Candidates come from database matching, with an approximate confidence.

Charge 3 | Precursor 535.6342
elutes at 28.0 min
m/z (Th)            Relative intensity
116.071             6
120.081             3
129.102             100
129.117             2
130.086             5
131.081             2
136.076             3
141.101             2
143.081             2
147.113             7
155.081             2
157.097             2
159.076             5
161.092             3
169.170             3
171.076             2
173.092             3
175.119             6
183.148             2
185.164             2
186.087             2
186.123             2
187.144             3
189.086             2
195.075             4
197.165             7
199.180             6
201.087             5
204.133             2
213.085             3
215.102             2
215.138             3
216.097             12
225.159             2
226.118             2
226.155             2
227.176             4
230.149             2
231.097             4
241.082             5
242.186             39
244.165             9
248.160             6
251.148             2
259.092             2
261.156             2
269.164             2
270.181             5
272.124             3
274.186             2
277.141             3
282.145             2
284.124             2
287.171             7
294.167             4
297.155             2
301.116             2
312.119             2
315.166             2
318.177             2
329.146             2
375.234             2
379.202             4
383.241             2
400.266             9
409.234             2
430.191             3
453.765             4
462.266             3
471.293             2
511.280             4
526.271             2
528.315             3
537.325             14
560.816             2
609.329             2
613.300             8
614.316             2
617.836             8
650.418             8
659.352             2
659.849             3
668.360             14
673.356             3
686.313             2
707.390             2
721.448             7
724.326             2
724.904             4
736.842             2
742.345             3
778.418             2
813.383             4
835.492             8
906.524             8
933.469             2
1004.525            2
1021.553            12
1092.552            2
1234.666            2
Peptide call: [+57.0215]-VLTGGVDANALHRPK, probability 90%
Monoisotopic mass: 1603.8794 Da | Matched intensity: 65% | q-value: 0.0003 | Measured neutral mass: 1603.881 Da
Peak annotations:
a1: 129.102
a2: 242.186
y13^2: 668.360
y4: 537.325
y9: 1021.553
internal TGG: 216.097
y2: 244.165
y3: 400.266
y7: 835.492
y12^2: 617.836
y5: 650.418
y8: 906.524
y6: 721.448
y1: 147.113
internal TG: 159.076
y1-NH3: 130.086
b2: 270.181
y9^2: 511.280
y8^2: 453.765
internal HR: 294.167
y14^2: 724.904
y13-NH3^2: 659.849
internal LT-CO: 187.144
internal GVD: 272.124
internal LT: 215.138
y2-H2O: 226.155
internal TGGV: 315.166
y12: 1234.666
y9-NH3: 1004.525
internal TG-CO: 131.081
internal GGVD: 329.146
y10^2: 560.816
y12-NH3^2: 609.329
internal DAN: 301.116
internal LH: 251.148
internal VD: 215.102
y3-NH3: 383.241
y4^2: 269.164
internal AN: 186.087
b1: 157.097
y13-H2O^2: 659.352

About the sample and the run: The specimen is from Escherichia coli. Digestion was done with trypsin. Acquisition: HCD on Q Exactive.